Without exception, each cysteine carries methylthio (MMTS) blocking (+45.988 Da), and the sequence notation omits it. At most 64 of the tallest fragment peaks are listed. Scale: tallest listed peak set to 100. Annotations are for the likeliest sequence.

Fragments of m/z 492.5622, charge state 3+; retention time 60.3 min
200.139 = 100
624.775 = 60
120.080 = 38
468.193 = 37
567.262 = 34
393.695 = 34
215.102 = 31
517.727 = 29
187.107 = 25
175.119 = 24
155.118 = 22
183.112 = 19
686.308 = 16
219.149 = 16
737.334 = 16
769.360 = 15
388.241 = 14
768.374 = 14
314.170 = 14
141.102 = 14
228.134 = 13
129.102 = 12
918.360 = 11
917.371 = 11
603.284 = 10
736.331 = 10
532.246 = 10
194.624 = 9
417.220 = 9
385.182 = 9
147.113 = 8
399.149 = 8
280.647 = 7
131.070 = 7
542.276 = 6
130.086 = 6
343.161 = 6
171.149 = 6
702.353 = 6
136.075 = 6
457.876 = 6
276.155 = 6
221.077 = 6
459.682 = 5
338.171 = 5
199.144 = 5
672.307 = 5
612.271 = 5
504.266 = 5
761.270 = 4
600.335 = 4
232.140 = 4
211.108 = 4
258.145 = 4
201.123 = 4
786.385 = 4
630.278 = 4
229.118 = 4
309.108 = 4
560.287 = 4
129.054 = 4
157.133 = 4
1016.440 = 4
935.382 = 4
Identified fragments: y1 = 175.12, y3 = 388.24, y3++ = 194.62, y5 = 560.29, y5++ = 280.65, y7 = 786.39, y7++ = 393.70, y8 = 935.38, y8++ = 468.19, y9++ = 517.73, y10++ = 567.26, y11++ = 624.78, b2 = 228.13, b3 = 343.16, y5-H2O = 542.28, y6-NH3 = 672.31, y7-H2O = 768.37, y7-NH3 = 769.36, y7-NH3++ = 385.18, y8-H2O = 917.37, y8-NH3 = 918.36, y8-NH3++ = 459.68, y9-H2O = 1016.44, b2-NH3 = 211.11, a2 = 200.14, int(VV-CO) = 171.15, int(DV-CO) = 187.11, int(VV) = 199.14, int(ID-CO) = 201.12, int(DV) = 215.10, int(ID) = 229.12, int(DVV) = 314.17, int(PEGD) = 399.15, int(PEGDGR) = 612.27
Plausible peptides: {"NIDVVCPEGDGRR": "confident"}
Modified residues: only the fixed ones
Error: -0.6 ppm
Share of listed intensity explained: 67%
Backbone bonds with an ion: 8 of 12
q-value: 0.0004
Protein's organism: Achromobacter lyticus
Measured neutral mass: 1474.665 Da
Peptide ends: one end was not made by the enzyme
Residues the ladder does not order: N1-I2, P7-E8, G9-D10, G11-R12

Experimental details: Taxon: Marchantia polymorpha. Proteolytic enzyme: trypsin. Data were collected with HCD fragmentation on Orbitrap Exploris 480.